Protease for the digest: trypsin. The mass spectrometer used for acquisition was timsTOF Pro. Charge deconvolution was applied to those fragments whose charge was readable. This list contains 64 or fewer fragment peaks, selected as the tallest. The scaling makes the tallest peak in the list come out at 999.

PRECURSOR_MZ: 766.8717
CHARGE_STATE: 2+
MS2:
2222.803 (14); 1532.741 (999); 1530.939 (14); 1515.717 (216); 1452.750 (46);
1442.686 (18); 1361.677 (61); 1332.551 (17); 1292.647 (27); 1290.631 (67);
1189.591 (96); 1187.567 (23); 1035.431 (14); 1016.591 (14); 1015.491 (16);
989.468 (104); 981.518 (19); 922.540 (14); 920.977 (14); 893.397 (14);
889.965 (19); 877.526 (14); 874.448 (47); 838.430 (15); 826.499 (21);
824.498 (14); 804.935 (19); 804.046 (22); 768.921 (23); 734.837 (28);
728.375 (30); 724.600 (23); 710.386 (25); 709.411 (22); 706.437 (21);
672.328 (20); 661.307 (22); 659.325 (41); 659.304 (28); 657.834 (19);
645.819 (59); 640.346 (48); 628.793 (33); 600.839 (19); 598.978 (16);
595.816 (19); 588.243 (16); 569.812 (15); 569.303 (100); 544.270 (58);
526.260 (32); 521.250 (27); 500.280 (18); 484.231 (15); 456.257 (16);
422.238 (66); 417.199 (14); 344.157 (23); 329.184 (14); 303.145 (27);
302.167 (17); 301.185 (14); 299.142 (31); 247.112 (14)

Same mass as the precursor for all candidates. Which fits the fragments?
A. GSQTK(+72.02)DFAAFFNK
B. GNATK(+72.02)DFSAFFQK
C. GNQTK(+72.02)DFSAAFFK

B: GNATK(+72.02)DFSAFFQK.

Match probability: 90%
What each peak is: 1532.74 is parent, 989.47 is y8, 569.30 is y4, 1189.59 is y9, 1290.63 is y10, 422.24 is y3, 1361.68 is y11, 645.82 is y10²⁺, 544.27 is b5, 640.35 is y5, 874.45 is y7, 526.26 is b5-H2O, 659.30 is b6, 344.16 is b4, 672.33 is y11-H2O²⁺, 893.40 is b8, 417.20 is internal TK(+72.02)D